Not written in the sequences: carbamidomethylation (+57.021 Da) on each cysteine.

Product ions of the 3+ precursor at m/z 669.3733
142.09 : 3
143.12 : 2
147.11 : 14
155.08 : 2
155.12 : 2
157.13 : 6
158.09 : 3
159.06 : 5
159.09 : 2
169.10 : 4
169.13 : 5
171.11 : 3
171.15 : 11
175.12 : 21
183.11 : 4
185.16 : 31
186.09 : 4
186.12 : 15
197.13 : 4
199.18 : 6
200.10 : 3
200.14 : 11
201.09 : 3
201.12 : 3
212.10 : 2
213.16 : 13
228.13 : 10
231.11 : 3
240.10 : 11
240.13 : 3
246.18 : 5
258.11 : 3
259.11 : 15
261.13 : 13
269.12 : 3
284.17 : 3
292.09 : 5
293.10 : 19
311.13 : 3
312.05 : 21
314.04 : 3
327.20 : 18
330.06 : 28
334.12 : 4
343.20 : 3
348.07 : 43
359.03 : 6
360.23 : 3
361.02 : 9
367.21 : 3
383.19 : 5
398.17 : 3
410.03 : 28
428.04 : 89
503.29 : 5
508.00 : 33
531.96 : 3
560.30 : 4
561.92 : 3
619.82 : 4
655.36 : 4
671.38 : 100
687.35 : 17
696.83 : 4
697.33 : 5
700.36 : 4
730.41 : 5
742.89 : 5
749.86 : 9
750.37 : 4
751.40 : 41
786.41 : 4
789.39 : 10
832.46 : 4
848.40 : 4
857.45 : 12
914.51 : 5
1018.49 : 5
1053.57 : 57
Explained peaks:
- 175.12: y1
- 503.29: y4
- 671.38: y6
- 786.41: y7
- 857.45: y8
- 1053.57: y10
- 655.36: y13²⁺
- 213.16: b2
- 327.20: b3
- 158.09: y1-NH3
- 751.40: b7-NH3
- 185.16: a2
- 383.19: int PVAD
Likeliest peptide: LVNLEQAGKPVADPASLQR
Match confidence: 99%
Mods: none
Molecular formula: C87H148N26O28
Calculated monoisotopic mass: 2005.0956 Da
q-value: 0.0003
Residues whose order the peaks leave open: L1-V2, L4-Q6, A7-K9, P10-V11, P14-A15, S16-Q18

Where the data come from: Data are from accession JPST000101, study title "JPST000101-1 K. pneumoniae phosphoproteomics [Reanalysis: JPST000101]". Sample origin: Klebsiella pneumoniae. The protein sample was treated with trypsin for digestion. Which instrument? TripleTOF 5600.